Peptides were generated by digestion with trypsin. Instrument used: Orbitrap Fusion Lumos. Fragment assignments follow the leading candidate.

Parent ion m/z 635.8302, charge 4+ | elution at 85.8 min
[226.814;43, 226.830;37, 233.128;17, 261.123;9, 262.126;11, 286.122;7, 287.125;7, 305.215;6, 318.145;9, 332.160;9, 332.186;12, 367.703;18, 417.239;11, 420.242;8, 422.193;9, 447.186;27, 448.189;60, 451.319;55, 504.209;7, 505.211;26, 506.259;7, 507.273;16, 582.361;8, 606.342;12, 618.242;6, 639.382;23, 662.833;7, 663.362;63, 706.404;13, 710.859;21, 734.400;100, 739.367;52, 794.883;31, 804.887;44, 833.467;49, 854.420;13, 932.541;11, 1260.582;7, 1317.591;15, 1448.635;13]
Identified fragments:
y1 +K(tmtpro) 451.319
y2 +M 582.361
y3 +G 639.382
y10++ 710.859
y11++ +G 739.367
y12++ +M 804.887
y13++ +V 854.420
b1 +(tmtpro)-D 420.242
b2 +S 507.273
b3 +V 606.342
b4 +G 663.362
b5 +A 734.400
b6 +V 833.467
b7 +V 932.541
a5 706.404
internal PY-CO 233.128
internal PY 261.123
internal MGP 286.122
internal GPY 318.145
internal PYA 332.160
whole tag 305.215
Proposed peptide: (tmtpro)-DSVGAVVMGPYADLAEGMK(tmtpro) with a sodium ion in place of a proton (+21.982 Da) (unlocalised), 0.90
Observed mass: 2539.292 Da